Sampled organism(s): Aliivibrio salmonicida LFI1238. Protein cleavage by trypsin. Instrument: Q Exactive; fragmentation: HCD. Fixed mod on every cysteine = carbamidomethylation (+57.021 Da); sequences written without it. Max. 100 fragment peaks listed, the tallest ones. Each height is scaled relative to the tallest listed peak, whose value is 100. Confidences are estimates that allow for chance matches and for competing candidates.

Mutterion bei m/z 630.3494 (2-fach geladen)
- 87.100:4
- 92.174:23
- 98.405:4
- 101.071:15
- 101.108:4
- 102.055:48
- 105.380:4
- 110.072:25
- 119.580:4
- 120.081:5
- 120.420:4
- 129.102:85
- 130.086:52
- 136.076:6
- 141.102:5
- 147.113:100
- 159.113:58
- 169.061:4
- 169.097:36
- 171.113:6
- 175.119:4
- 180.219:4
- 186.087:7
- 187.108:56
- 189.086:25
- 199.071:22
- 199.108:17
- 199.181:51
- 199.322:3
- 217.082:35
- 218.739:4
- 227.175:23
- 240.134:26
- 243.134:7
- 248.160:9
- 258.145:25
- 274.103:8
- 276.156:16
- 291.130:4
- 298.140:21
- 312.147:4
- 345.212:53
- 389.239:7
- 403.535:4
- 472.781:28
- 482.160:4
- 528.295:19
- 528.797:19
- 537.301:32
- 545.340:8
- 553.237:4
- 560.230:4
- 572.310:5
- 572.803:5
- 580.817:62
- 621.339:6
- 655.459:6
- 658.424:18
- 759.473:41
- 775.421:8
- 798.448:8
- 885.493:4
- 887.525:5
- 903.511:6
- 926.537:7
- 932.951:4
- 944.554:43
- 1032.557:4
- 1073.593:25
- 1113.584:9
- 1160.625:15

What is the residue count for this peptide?
11 residues long.

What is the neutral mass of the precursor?
A neutral mass of 1258.684 Da follows from (m/z − 1.00728) × 2.

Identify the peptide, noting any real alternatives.
VSEGQTLRLEK
Chance of being right: 99%
Runners-up: -

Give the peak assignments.
101.071 is imm(Q); 101.108 is imm(K); 102.055 is imm(E); 129.102 is y1-H2O; 130.086 is y1-NH3; 147.113 is y1; 159.113 is a2; 169.097 is b2-H2O; 186.087 is GQ internal; 187.108 is b2; 189.086 is SE-CO internal; 199.071 is SE-H2O internal; 217.082 is SE internal; 243.134 is LE internal; 258.145 is y2-H2O; 274.103 is SEG internal; 276.156 is y2; 298.140 is b3-H2O; 389.239 is y3; 472.781 is y8++; 528.295 is y9-H2O++; 528.797 is y9-H2O++ isotope; 537.301 is y9++; 545.340 is y4; 580.817 is y10++; 658.424 is y5; 759.473 is y6; 887.525 is y7; 926.537 is y8-H2O; 944.554 is y8; 1073.593 is y9; 1113.584 is b10; 1160.625 is y10